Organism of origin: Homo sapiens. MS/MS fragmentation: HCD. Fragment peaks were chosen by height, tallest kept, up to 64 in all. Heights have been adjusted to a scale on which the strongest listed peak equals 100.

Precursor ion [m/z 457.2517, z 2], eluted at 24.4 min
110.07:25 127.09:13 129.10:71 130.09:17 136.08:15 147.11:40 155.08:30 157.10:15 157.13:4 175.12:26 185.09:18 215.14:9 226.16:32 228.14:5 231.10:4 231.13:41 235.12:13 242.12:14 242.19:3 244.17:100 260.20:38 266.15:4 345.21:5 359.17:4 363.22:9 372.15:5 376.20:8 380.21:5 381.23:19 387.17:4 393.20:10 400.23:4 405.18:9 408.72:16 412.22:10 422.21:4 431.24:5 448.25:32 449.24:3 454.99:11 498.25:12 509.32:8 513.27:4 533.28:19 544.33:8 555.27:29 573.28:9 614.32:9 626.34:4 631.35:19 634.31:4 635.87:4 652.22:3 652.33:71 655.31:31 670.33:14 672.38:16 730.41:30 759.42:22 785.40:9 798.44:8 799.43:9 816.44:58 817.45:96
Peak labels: y1 +K 147.11 | y2 +P 244.17 | y3 +H 381.23 | y4 +K 509.32 | y5 +Y 672.38 | y6 +S 759.42 | y6^2+ 380.21 | y7 +G 816.44 | y7^2+ 408.72 | b2 +PG 155.08 | b3 +S 242.12 | b4 +Y 405.18 | b5 +K 533.28 | b6 +H 670.33 | y1-H2O 129.10 | y1-NH3 130.09 | y2-H2O 226.16 | y3-H2O 363.22 | y7-H2O 798.44 | b4-H2O 387.17 | b6-H2O 652.33 | a2 127.09 | p-H2O^2+ 448.25 | internal HP 235.12 | imm(H) 110.07 | imm(Y) 136.08
Top candidate: PGSYKHPK
Assignment confidence: 99%
Mods: none
Explained intensity: 57%
Precursor neutral mass: 912.489 Da